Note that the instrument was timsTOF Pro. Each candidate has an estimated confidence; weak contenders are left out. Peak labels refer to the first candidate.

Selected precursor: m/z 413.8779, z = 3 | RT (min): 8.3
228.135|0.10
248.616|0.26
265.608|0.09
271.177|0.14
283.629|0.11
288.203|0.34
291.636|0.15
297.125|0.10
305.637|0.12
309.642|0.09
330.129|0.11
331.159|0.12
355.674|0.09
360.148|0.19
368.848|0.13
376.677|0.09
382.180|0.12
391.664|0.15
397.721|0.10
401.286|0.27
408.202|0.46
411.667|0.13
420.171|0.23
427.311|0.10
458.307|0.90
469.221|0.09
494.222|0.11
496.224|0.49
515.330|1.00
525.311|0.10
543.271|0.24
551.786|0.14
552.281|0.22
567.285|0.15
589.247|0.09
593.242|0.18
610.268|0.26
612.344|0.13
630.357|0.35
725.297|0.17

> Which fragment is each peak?
288.20 y(2), 401.29 y(3), 458.31 y(4), 515.33 y(5), 630.36 y(6), 551.79 y(10)++, 496.22 b(4), 248.62 b(4)++, 610.27 b(5), 305.64 b(5)++, 725.30 b(6), 391.66 b(7)++, 420.17 b(8)++, 271.18 y(2)-NH3, 612.34 y(6)-H2O, 543.27 y(10)-NH3++, 593.24 b(5)-NH3, 297.13 b(5)-NH3++, 408.20 precursor-NH3+++, 228.14 internal-GGI

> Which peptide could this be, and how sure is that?
HRSDNDGGIIR (0.99)